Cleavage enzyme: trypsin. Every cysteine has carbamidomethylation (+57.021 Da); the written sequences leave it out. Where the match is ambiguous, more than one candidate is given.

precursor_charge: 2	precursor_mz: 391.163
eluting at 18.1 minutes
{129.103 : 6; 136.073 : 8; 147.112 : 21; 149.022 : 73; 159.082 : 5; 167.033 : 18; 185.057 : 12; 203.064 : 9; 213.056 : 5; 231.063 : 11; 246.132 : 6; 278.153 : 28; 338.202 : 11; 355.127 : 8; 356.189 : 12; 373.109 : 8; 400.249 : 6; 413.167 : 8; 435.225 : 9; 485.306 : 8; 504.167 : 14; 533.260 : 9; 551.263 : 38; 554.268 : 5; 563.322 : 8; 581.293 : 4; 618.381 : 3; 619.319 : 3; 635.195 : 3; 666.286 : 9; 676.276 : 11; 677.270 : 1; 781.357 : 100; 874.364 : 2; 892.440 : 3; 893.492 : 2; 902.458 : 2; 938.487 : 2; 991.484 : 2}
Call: DDTESSK
Conf.: very strong, 98%
PTMs: none | Theoretical neutral mass: 780.3137 Da | Cleavages seen: 3 of 6 | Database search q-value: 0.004
Peak annotations:
551.26  y5
147.11  y1
231.06  b2
203.06  a2
533.26  y5-18
666.29  y6
129.10  y1-18
213.06  b2-18
635.20  b6